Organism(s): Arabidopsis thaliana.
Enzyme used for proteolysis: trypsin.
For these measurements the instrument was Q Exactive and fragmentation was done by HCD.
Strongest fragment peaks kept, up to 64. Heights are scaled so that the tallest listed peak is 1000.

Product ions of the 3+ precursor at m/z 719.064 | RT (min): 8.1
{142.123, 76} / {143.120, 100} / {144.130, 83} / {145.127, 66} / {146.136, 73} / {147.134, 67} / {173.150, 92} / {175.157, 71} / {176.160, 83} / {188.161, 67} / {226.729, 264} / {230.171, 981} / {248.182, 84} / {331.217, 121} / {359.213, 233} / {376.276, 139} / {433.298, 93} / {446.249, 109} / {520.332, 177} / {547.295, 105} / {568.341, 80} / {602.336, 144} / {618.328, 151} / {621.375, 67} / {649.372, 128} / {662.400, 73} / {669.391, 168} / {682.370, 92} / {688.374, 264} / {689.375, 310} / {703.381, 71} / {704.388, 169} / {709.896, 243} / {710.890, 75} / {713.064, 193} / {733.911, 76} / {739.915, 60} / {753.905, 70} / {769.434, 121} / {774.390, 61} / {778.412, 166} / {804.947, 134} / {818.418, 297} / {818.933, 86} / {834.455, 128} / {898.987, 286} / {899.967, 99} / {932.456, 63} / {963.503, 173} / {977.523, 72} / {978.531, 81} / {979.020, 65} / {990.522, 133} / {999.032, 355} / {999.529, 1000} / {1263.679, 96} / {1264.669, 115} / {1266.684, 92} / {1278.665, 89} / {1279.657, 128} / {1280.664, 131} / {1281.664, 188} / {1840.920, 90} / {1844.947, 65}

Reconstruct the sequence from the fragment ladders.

For precursor m/z 719.064 and charge 3+: neutral mass 2154.170 Da.

Reading from the C-terminal end, the y series starts at water plus a proton (19.018):
y1 376.276: +357.258 = K(+229.16)
y2 433.298: +57.022 = G
y3 520.332: +87.034 = S
y4 649.372: +129.040 = E
y5 778.412: +129.040 = E
From: last y ion; to: whole peptide (MH+); difference: 1376.77 = a gap, not read here

b fragments, read from the N-terminus, starting with one proton (1.007):
b1 359.213: +358.206 = E with the terminal +229.16
b2 446.249: +87.036 = S
b3 547.295: +101.046 = T
b4 618.328: +71.033 = A
b5 689.375: +71.047 = A
b6 818.418: +129.043 = E

From b 818.418, y 778.412 and the neutral mass: 559.35 = a gap, not read here

Reading, N- to C-terminus: [TMT6plex]-ESTAAE[gap 559.35]EESGK[TMT6plex] (unresolved stretches are given as masses).

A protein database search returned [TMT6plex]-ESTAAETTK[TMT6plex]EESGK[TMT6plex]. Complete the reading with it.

559.35 Da is TTK[TMT6plex], whose residues add up to 559.353.
Total: 2154.162 Da calculated, 2154.170 Da from the precursor.

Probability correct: 90%
Fragment annotation:
- 230.171: cleaved tag
- 331.217: a1
- 359.213: b1
- 376.276: y1
- 433.298: y2
- 446.249: b2
- 520.332: y3
- 547.295: b3
- 568.341: y6(2+)
- 618.328: b4
- 649.372: y4
- 669.391: y8(2+)
- 689.375: b5
- 703.381: internal K[TMT6plex]EES
- 713.064: p-H2O(3+)
- 733.911: y9(2+)
- 753.905: b10(2+)
- 769.434: y10(2+)
- 778.412: y5
- 804.947: y11(2+)
- 818.418: b6
- 898.987: y13(2+)